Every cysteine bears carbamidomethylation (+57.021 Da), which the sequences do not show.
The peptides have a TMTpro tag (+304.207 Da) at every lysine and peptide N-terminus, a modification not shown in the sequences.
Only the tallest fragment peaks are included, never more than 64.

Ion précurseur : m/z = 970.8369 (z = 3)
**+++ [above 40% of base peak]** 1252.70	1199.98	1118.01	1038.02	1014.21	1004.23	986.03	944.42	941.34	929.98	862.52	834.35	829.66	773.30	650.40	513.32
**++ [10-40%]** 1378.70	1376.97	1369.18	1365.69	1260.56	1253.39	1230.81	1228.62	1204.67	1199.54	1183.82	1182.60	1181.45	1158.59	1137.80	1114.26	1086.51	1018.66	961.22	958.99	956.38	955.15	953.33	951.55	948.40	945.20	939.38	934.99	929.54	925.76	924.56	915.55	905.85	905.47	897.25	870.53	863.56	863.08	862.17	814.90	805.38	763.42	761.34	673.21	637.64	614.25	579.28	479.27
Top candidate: SSPGQTPEEGAEALAEFAALHGPALR
Certainty: almost certain, 99%
Formula: C121[13C]7H201N33[15N]2O42; Matched intensity: 28%; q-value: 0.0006; Protein: Tubulin tyrosine ligase like 12 (TTLL12, A0A5F7ZCP8); Taxon: Macaca mulatta; Neutral mass: 2909.489 Da
Peak identities: y(5) = 513.32, y(6) = 650.40, b(21)(2+) = 1199.98, b(6) = 862.52, y(12) = 1252.70, b(16)(2+) = 929.98, b(13)(2+) = 773.30, y(9) = 905.47, y(25)(2+) = 1260.56, b(2) = 479.27, y(7) = 763.42, y(13) = 1365.69, b(25)(2+) = 1369.18, b(5) = 761.34

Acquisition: The material is from Macaca mulatta. Proteins were proteolysed with trypsin. Acquisition was done on Orbitrap Fusion. MS2 resolution: low (0.5 m/z tolerance).